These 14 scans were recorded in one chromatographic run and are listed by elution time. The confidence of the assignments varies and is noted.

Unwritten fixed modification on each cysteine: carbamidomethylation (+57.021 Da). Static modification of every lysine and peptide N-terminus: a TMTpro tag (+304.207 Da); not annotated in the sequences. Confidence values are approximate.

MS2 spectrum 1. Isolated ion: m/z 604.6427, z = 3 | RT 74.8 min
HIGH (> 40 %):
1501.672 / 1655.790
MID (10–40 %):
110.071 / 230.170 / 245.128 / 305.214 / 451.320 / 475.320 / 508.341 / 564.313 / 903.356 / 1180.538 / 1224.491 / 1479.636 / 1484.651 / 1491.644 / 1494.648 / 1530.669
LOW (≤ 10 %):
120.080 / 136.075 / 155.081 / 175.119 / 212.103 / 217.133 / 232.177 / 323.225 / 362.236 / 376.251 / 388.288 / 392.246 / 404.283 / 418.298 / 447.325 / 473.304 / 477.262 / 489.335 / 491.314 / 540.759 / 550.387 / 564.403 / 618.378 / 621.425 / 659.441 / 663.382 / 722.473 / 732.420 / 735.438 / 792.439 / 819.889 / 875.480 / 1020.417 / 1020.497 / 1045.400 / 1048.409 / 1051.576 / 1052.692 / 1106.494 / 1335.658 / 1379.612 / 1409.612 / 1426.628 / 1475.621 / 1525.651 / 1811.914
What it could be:
* GDAMIMEETGK plus a sodium ion in place of a proton (+21.982 Da), site not determined (uncertain, 40%)
* none of these (uncertain, 60%)
Observed mass: 1810.906 Da
Labelled peaks:
451.320 y1
508.341 y2
1020.497 y6
1335.658 y9
362.236 b1
477.262 b2
491.314 y2-NH3
1811.914 parent
305.214 whole tag

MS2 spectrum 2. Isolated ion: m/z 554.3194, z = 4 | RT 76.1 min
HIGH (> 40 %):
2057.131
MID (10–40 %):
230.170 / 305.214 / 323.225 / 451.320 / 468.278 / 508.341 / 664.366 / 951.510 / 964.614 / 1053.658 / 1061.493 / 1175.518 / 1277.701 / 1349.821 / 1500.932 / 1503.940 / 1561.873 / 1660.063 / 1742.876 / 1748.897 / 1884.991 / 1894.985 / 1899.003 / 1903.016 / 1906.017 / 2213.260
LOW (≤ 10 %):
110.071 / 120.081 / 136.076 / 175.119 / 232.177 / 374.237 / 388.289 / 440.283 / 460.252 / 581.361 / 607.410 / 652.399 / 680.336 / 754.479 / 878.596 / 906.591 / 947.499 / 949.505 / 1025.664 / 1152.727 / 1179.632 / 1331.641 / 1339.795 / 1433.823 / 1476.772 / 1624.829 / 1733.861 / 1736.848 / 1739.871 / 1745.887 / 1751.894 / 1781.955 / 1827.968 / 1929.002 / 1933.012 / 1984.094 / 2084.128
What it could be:
* YLAEVAAGDDKK with a sodium ion in place of a proton (+21.982 Da) (unlocalised) (uncertain, 40%)
* none of these (uncertain, 60%)
Observed mass: 2213.248 Da
Labelled peaks:
451.320 y1
1433.823 y8
468.278 b1
581.361 b2
652.399 b3
1331.641 b10
440.283 a1
136.076 imm(Y)
305.214 whole tag

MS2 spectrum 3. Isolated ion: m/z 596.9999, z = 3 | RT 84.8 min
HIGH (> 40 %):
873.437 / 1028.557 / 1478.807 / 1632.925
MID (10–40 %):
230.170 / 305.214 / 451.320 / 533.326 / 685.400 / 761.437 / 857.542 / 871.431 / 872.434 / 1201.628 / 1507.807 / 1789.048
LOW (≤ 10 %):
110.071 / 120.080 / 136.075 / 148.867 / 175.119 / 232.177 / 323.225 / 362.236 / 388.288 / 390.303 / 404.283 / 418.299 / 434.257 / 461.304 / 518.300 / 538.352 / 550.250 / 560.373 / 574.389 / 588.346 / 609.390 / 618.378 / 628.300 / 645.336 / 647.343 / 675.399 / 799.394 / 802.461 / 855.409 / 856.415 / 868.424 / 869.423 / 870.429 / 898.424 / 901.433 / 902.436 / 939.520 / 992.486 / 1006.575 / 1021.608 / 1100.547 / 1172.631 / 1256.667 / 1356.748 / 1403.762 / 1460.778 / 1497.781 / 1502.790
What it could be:
* IDIDPEETVK with a sodium ion in place of a proton (+21.982 Da); the site is not settled (probable, 90%)
Protein: UV excision repair protein RAD23 homolog B (Rad23b, P54728); Observed mass: 1787.978 Da
Labelled peaks:
451.320 y1
802.461 y4
1028.557 y6
1256.667 y8
418.299 b1
533.326 b2
761.437 b4
390.303 a1
305.214 whole tag

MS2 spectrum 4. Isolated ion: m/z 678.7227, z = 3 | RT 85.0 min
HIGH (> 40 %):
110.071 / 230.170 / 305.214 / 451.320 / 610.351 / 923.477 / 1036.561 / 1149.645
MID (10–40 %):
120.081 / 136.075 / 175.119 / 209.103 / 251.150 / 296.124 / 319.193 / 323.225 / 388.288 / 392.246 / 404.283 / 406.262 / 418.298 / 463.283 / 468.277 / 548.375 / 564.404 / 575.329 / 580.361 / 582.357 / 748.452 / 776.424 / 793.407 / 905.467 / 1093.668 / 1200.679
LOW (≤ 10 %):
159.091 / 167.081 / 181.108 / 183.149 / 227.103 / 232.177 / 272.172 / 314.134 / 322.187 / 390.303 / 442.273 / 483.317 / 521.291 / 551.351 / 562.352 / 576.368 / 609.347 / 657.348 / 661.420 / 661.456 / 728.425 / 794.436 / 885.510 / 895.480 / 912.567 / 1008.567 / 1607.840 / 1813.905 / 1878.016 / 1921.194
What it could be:
* SAFPSEILHAPEK (secure, 99%)
PTMs: only the fixed ones; Calculated monoisotopic mass: 2033.1443 Da; Share of listed intensity explained: 65%; Protein: Epoxide hydrolase 1 (Ephx1, Q9D379); Observed mass: 2033.146 Da
Labelled peaks:
451.320 y1
580.361 y2
748.452 y4
885.510 y5
392.246 b1
463.283 b2
610.351 b3
794.436 b5
923.477 b6
1036.561 b7
1149.645 b8
562.352 y2-H2O
1093.668 y7-H2O
776.424 b5-H2O
905.467 b6-H2O
582.357 a3
895.480 a6
1008.567 a7
181.108 int(HA-CO)
209.103 int(HA)
227.103 int(PE)
251.150 int(LH)
296.124 int(PSE-H2O)
314.134 int(PSE)
322.187 int(LHA)
110.071 imm(H)
120.081 imm(F)
305.214 whole tag

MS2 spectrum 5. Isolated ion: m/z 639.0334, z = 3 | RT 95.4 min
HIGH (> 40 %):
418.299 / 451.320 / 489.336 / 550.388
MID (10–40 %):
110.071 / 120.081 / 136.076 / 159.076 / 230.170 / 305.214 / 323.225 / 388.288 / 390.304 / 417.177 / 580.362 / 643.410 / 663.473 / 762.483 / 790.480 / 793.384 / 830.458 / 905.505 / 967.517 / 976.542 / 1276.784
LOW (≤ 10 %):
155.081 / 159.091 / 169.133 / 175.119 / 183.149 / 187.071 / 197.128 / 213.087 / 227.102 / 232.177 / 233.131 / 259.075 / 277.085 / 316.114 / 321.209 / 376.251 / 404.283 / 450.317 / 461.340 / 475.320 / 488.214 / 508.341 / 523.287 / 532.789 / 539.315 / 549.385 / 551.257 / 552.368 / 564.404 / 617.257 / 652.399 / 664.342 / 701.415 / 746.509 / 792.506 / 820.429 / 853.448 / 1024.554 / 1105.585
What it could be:
* LAPGFN(deam)AEM(ox)IVK (secure, 99%)
PTMs: deamidation on N6 and oxidation on M9; Calculated monoisotopic mass: 1914.0782 Da; Share of listed intensity explained: 62%; Protein: Peptidyl-prolyl cis-trans isomerase FKBP9 (Fkbp9, Q9Z247); Observed mass: 1914.078 Da
Labelled peaks:
451.320 y1
550.388 y2
663.473 y3
418.299 b1
489.336 b2
643.410 b4
790.480 b5
905.505 b6
976.542 b7
1105.585 b8
746.509 y4-CH4SO
390.304 a1
461.340 a2
762.483 a5
155.081 int(PG)
159.076 int(N(deam)A-CO)
187.071 int(N(deam)A)
259.075 int(EM(ox)-H2O)
277.085 int(EM(ox))
316.114 int(N(deam)AE)
417.177 int(PGFN(deam))
488.214 int(PGFN(deam)A)
617.257 int(PGFN(deam)AE)
120.081 imm(F)
305.214 whole tag

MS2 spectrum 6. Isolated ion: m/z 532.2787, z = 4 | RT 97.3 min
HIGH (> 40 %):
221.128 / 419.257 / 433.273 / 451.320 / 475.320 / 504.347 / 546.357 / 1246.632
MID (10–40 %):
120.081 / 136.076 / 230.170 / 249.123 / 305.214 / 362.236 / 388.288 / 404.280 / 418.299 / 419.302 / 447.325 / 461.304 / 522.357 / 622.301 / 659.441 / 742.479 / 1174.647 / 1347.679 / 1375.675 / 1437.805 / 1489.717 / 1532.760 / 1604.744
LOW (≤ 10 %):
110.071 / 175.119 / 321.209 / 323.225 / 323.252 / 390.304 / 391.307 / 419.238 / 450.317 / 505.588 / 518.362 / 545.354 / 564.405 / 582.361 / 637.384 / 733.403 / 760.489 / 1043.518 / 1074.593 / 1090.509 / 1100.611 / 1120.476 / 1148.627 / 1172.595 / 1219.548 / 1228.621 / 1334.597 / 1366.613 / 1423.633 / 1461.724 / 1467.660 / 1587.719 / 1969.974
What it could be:
* GLAITFVSDENDAK and a calcium ion in place of two protons (+37.947 Da), position not fixed by the fragments (probable, 90%)
Protein: Spliceosome RNA helicase Ddx39b (Ddx39b, Q9Z1N5); Observed mass: 2125.086 Da
Labelled peaks:
451.320 y1
522.357 y2
637.384 y3
1120.476 y7
1219.548 y8
1366.613 y9
1467.660 y10
362.236 b1
475.320 b2
546.357 b3
659.441 b4
760.489 b5
1246.632 b9
1375.675 b10
1489.717 b11
1604.744 b12
504.347 y2-H2O
742.479 b5-H2O
1228.621 b9-H2O
1587.719 b12-NH3
447.325 a2
518.362 a3
1347.679 a10
1461.724 a11
221.128 int(TF-CO)
249.123 int(TF)
120.081 imm(F)
305.214 whole tag

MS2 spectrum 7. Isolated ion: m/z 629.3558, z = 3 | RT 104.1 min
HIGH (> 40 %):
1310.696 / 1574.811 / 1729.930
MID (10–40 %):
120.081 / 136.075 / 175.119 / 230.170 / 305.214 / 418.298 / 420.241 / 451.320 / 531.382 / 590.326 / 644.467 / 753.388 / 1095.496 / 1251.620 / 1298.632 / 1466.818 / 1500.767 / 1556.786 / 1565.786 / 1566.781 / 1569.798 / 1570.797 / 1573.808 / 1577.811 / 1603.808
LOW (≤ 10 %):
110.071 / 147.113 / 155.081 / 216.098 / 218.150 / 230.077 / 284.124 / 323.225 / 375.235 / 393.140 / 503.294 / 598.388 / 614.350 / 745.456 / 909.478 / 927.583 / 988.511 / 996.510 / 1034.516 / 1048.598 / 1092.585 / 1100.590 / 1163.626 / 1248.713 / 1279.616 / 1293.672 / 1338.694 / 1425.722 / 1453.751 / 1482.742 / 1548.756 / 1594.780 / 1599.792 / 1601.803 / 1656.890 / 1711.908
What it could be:
* DFATVYVEAIK with a sodium ion in place of a proton (+21.982 Da) (unlocalised) (outside chance, 30%)
* none of these (favoured, 70%)
Observed mass: 1885.046 Da
Labelled peaks:
451.320 y1
1048.598 y6
1248.713 y8
1466.818 y10
420.241 b1
1100.590 b7
1251.620 b8
120.081 imm(F)
136.075 imm(Y)
305.214 whole tag

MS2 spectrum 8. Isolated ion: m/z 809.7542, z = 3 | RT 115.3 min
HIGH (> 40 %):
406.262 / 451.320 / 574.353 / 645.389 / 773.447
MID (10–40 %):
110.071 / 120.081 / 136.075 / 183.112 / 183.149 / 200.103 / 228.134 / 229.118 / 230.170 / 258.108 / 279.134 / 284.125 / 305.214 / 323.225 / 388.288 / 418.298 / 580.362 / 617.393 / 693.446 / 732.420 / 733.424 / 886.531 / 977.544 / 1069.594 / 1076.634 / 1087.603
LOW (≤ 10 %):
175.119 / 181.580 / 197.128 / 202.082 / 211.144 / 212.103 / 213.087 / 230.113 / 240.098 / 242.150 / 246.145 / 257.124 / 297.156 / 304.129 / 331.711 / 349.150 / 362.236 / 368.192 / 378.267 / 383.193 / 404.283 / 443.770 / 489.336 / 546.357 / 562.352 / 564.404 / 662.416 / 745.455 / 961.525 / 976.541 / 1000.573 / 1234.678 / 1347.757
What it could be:
* LQEEVPSEEQM(ox)PQEK as its M+2 isotope (favoured, 70%)
* LQEEVPSEEQMP(ox)QEK as its M+2 isotope (outside chance, 5%)
* none of these (outside chance, 25%)
Observed mass: 2426.241 Da (M+2 peak)
Labelled peaks, taking the likeliest candidate:
451.320 y1
580.362 y2
418.298 b1
546.357 b2
1087.603 b7
562.352 y2-H2O
1069.594 b7-H2O
305.214 whole tag

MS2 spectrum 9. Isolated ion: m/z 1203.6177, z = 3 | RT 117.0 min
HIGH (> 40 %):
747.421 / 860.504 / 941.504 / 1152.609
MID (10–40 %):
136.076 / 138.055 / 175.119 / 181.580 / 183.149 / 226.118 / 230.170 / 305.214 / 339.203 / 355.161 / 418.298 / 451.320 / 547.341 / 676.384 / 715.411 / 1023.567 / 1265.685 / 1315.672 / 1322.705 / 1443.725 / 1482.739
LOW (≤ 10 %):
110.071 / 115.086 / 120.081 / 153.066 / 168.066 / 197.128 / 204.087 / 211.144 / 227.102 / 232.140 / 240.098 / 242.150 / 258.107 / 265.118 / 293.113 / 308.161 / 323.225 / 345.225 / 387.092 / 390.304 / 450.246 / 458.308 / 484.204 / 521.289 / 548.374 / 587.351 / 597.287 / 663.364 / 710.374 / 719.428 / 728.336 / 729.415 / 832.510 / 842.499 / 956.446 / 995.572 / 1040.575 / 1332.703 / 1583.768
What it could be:
* LEEALYEYQPLQIETCGPQVPEQELLGR as its M+2 isotope (secure, 99%)
PTMs: only the fixed ones; Calculated monoisotopic mass: 3605.8248 Da; Share of listed intensity explained: 83%; Protein: CDK-activating kinase assembly factor MAT1 (Mnat1, P51949); Observed mass: 3607.831 Da (M+2 peak)
Labelled peaks:
175.119 y1
232.140 y2
345.225 y3
458.308 y4
587.351 y5
715.411 y6
941.504 y8
1040.575 y9
1265.685 y11
1322.705 y12
1482.739 y13
418.298 b1
547.341 b2
676.384 b3
747.421 b4
860.504 b5
1023.567 b6
1152.609 b7
1315.672 b8
1443.725 b9
729.415 b4-H2O
842.499 b5-H2O
390.304 a1
719.428 a4
832.510 a5
995.572 a6
183.149 int(PL-CO)
197.128 int(VP)
211.144 int(PL)
226.118 int(QP)
227.102 int(PE)
240.098 int(EQ-H2O)
242.150 int(LQ)
258.107 int(EQ)
265.118 int(YE-CO)
293.113 int(YE)
339.203 int(QPL)
355.161 int(PEQ)
484.204 int(PEQE)
597.287 int(PEQEL)
710.374 int(PEQELL)
136.076 imm(Y)
305.214 whole tag

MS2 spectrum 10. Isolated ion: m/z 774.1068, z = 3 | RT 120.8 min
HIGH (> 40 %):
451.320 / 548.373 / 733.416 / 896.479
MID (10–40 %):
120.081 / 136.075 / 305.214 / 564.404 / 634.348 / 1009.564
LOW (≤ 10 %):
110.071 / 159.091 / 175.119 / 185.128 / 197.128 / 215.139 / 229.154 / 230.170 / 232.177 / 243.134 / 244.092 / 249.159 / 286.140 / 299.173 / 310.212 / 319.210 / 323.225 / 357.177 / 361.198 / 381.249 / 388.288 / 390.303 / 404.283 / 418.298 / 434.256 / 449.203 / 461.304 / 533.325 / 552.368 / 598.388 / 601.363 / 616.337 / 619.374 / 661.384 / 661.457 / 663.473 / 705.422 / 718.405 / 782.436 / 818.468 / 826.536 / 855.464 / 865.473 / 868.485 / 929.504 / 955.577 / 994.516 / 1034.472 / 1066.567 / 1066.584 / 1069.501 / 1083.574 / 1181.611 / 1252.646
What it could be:
* GGSQVYIGN(deam)ALEYVLK (secure, 99%)
PTMs: deamidation on N9; Calculated monoisotopic mass: 2319.2971 Da; Share of listed intensity explained: 53%; Protein: Collagen alpha-3(VI) chain (Col6a3, E9PWQ3); Observed mass: 2319.299 Da
Labelled peaks:
451.320 y1
564.404 y2
663.473 y3
826.536 y4
955.577 y5
634.348 b4
733.416 b5
896.479 b6
1009.564 b7
1066.584 b8
1181.611 b9
1252.646 b10
616.337 b4-H2O
705.422 a5
868.485 a6
185.128 int(AL)
215.139 int(LE-CO)
243.134 int(LE)
244.092 int(GN(deam)A)
286.140 int(IGN(deam))
357.177 int(IGN(deam)A)
449.203 int(YIGN(deam))
136.075 imm(Y)
305.214 whole tag

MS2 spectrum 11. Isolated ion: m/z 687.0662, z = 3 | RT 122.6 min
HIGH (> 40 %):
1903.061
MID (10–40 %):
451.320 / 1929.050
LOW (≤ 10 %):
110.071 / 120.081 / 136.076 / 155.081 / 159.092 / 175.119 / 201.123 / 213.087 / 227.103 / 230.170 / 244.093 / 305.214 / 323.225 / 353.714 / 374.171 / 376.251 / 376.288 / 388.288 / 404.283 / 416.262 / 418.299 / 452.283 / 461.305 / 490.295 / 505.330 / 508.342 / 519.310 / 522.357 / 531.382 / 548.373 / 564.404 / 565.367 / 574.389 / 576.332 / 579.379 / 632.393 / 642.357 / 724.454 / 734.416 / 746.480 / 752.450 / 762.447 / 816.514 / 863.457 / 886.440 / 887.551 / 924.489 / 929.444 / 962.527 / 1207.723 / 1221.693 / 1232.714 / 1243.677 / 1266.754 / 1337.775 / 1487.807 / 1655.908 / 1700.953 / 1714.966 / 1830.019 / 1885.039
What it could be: unidentified
Observed mass: 2058.177 Da

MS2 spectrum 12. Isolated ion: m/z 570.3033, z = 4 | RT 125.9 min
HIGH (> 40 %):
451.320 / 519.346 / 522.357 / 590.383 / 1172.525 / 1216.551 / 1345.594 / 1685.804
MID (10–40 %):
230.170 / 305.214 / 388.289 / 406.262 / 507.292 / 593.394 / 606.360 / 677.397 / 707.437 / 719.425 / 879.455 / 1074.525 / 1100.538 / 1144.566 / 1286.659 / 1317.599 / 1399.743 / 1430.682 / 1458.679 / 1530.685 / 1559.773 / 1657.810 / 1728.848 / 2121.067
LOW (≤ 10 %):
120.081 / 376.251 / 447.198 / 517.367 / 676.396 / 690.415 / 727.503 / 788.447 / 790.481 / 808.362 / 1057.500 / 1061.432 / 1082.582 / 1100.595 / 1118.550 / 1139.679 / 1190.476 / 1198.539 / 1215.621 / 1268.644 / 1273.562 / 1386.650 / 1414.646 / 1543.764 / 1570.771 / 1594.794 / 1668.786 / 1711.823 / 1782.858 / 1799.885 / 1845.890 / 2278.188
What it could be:
* TIAECLADELINAAK, carrying a calcium ion in place of two protons (+37.947 Da) at an undetermined site (probable, 90%)
Protein: Small ribosomal subunit protein uS7 (Rps5, P97461); Observed mass: 2277.184 Da
Labelled peaks:
451.320 y1
522.357 y2
593.394 y3
707.437 y4
1215.621 y8
1286.659 y9
1399.743 y10
1559.773 y11
406.262 b1
519.346 b2
590.383 b3
719.425 b4
879.455 b5
1216.551 b8
1345.594 b9
1458.679 b10
1685.804 b12
690.415 y4-NH3
1268.644 y9-H2O
1198.539 b8-H2O
1668.786 b12-NH3
1317.599 a9
1430.682 a10
1657.810 a12
2278.188 parent
305.214 whole tag

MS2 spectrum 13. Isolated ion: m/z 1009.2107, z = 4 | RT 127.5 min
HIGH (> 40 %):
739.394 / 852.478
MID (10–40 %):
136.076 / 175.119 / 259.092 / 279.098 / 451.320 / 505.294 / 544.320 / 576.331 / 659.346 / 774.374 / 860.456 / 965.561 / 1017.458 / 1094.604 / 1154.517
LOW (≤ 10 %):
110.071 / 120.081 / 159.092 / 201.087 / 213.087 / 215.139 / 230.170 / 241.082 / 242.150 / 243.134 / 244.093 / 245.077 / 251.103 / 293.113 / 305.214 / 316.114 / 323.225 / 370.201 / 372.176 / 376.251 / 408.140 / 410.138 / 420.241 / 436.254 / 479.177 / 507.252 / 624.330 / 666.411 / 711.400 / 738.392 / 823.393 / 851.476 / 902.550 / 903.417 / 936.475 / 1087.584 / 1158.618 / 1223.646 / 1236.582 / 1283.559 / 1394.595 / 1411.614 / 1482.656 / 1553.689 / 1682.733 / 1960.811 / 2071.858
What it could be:
* AEAYLIEEMYDEAIQDYEAAQEHNEN(deam)DQQIR (secure, 99%)
PTMs: deamidation on N26; Calculated monoisotopic mass: 4032.8132 Da; Share of listed intensity explained: 83%; Protein: DnaJ homolog subfamily C member 3 (Dnajc3, Q91YW3); Observed mass: 4032.814 Da
Labelled peaks:
175.119 y1
544.320 y4
659.346 y5
774.374 y6
903.417 y7
1017.458 y8
1154.517 y9
1283.559 y10
1411.614 y11
1482.656 y12
1553.689 y13
1682.733 y14
1960.811 y16
376.251 b1
505.294 b2
576.331 b3
739.394 b4
852.478 b5
965.561 b6
1094.604 b7
1223.646 b8
1394.595 y11-NH3
2071.858 y17-NH3
711.400 a4
201.087 int(EA)
215.139 int(IE-CO)
241.082 int(EE-H2O)
242.150 int(IQ)
243.134 int(IE)
244.093 int(QD)
245.077 int(DE)
251.103 int(YD-CO)
259.092 int(EE)
279.098 int(YD)
293.113 int(YE)
316.114 int(DEA)
372.176 int(IEE)
408.140 int(YDE)
410.138 int(MYD)
479.177 int(YDEA)
110.071 imm(H)
136.076 imm(Y)
305.214 whole tag

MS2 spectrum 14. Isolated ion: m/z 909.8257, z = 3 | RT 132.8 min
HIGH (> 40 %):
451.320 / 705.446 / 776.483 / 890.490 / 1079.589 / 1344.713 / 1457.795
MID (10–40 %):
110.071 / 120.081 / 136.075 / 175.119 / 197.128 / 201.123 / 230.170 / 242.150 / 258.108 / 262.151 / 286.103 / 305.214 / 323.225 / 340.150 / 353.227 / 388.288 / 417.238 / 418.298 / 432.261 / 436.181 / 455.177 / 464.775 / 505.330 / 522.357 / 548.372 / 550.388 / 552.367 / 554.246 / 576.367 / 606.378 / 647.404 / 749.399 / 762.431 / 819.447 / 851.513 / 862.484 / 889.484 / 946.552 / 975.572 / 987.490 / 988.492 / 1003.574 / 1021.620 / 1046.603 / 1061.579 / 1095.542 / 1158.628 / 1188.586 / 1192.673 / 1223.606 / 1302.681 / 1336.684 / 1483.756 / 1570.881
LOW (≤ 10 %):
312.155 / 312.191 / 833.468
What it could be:
* SLAADAGLLQFLQEFSQQTISR (secure, 98%)
PTMs: only the fixed ones; Calculated monoisotopic mass: 2726.4564 Da; Share of listed intensity explained: 25%; Protein: WASH complex subunit 2 (Washc2, Q6PGL7); Observed mass: 2726.455 Da
Labelled peaks:
175.119 y1
262.151 y2
1095.542 y9
1223.606 y10
1336.684 y11
1483.756 y12
505.330 b2
576.367 b3
647.404 b4
762.431 b5
833.468 b6
890.490 b7
1003.574 b8
548.372 a3
242.150 int(AGL)
258.108 int(AAD)
120.081 imm(F)
305.214 whole tag

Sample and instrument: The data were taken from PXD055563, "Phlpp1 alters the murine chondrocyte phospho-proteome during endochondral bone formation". Sample from Mus musculus. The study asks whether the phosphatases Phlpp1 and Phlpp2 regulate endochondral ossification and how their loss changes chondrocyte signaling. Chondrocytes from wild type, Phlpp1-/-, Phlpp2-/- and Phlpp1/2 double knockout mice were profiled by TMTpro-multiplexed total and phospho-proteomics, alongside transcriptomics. The sample: material: chondrocytes; extract: total protein (unenriched); fraction: 07. Protein digestion was performed with trypsin. Recorded on Orbitrap Fusion Lumos.